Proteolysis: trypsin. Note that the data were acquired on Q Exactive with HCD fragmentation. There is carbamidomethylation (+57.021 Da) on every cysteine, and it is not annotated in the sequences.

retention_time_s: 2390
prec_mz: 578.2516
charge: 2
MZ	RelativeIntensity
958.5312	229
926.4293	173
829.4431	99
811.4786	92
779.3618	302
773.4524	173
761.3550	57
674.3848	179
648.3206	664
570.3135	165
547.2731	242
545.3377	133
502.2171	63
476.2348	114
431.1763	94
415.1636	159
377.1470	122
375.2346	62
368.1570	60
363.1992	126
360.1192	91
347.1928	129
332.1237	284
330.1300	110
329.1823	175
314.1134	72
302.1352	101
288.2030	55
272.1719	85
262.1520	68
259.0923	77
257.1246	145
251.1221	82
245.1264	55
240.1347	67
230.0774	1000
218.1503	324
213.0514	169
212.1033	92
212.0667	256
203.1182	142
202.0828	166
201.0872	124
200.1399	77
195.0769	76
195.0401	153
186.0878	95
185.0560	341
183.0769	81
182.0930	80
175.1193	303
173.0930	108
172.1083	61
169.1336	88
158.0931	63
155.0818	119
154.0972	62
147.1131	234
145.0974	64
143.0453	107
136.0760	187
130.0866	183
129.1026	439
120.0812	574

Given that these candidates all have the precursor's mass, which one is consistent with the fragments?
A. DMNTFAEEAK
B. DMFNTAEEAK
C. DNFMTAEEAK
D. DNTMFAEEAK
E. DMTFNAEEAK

The answer is DNFMTAEEAK, option C. Matched b and y ions stand at 5 for A, 6 for B, 10 for C, 7 for D and 5 for E.

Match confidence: 0.99
Matched peaks:
147.1131,y1 +K
218.1503,y2 +A
347.1928,y3 +E
476.2348,y4 +E
547.2731,y5 +A
648.3206,y6 +T
779.3618,y7 +M
926.4293,y8 +F
230.0774,b2 +DN
377.1470,b3 +F
129.1026,y1-18
130.0866,y1-17
200.1399,y2-18
329.1823,y3-18
761.3550,y7-18
212.0667,b2-18
213.0514,b2-17
360.1192,b3-17
202.0828,a2
145.0974,TA-28 internal
155.0818,TA-18 internal
173.0930,TA internal
183.0769,AE-18 internal
201.0872,AE internal
259.0923,EE internal
302.1352,TAE internal
330.1300,AEE internal
431.1763,TAEE internal
120.0812,F immonium